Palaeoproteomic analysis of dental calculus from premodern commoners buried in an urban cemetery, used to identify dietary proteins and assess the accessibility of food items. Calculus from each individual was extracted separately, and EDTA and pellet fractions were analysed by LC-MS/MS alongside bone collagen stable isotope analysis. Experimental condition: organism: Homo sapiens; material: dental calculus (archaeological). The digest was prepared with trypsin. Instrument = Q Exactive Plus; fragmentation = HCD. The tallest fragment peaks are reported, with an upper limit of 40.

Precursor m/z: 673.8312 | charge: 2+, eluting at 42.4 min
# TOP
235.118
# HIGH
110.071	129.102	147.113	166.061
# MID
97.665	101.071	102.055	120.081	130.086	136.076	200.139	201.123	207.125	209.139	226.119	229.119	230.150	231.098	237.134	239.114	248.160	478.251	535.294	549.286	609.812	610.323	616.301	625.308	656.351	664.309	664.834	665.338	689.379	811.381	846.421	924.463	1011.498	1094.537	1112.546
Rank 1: PHTSIFDATETK, 99%
Calculated monoisotopic mass: 1345.6514 Da
Precursor mass error: -2.6 ppm
Intensity explained: 76%
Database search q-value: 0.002
Neutral mass: 1345.648 Da
Residues whose order the peaks leave open: T9-E10
Annotated peaks: 147.113 -> y1 +K | 248.160 -> y2 +T | 478.251 -> y4 +TE | 549.286 -> y5 +A | 664.309 -> y6 +D | 811.381 -> y7 +F | 924.463 -> y8 +I | 1011.498 -> y9 +S | 1112.546 -> y10 +T | 625.308 -> y11^2 +H | 235.118 -> b2 +PH | 129.102 -> y1-H2O | 130.086 -> y1-NH3 | 230.150 -> y2-H2O | 1094.537 -> y10-H2O | 616.301 -> y11-H2O^2 | 665.338 -> b6-H2O | 207.125 -> a2 | 201.123 -> internal SI | 231.098 -> internal TE | 239.114 -> internal HT | 102.055 -> immonium E | 110.071 -> immonium H | 120.081 -> immonium F